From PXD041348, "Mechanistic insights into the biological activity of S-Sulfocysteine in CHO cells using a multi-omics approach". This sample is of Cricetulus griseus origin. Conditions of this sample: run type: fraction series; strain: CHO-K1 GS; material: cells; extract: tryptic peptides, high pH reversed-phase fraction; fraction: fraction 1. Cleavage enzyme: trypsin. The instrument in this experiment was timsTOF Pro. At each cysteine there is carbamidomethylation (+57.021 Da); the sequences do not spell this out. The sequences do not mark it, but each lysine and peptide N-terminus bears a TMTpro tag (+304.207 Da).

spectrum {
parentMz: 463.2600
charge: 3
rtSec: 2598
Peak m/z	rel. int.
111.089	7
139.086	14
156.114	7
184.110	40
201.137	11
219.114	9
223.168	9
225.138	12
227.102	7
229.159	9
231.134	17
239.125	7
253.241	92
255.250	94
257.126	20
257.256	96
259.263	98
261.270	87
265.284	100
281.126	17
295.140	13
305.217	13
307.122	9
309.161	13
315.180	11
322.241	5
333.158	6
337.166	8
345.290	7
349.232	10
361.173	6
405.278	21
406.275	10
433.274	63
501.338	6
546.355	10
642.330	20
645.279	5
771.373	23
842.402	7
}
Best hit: QLAEGT(-18.01)AQQR
Confidence in the match: speculative
Observed mass: 1386.758 Da
Fragment ions: 405.28 = a1 | 433.27 = b1 | 546.36 = b2 | 642.33 = y6 | 771.37 = y7 | 842.40 = y8